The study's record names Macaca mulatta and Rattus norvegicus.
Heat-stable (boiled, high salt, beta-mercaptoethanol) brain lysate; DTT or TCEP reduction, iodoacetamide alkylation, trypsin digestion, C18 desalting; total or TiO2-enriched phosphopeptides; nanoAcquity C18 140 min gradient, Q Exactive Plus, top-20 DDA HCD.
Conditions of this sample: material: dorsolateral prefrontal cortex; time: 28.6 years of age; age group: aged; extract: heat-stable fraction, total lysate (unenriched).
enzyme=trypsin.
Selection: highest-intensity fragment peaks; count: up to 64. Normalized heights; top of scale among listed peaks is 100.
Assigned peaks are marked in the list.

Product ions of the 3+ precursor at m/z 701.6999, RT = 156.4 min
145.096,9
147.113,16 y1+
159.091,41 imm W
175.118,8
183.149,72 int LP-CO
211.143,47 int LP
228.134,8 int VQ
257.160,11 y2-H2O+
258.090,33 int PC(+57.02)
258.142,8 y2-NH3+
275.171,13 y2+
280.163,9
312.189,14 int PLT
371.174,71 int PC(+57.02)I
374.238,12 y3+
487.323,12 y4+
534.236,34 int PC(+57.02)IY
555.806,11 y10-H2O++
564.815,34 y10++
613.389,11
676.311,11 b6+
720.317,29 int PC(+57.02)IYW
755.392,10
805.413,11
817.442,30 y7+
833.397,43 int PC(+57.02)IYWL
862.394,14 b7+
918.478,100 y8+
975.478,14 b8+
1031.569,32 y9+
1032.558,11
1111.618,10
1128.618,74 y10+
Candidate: AAPC(+57.02)IYWLPLTDSQIVQK
ID confidence: 99%
Lower-ranked matches: -
Chemical formula: C97H151N23O27S; Calculated monoisotopic mass: 2102.0870 Da; Intensity explained: 91%; Protein match: Apoptotic chromatin condensation inducer in the nucleus (ACIN1, A0A1D5QZ94); Location: 1219-1236; Protein's organism: Macaca mulatta; Order not shown by the fragments: A1-Y6, D12-Q14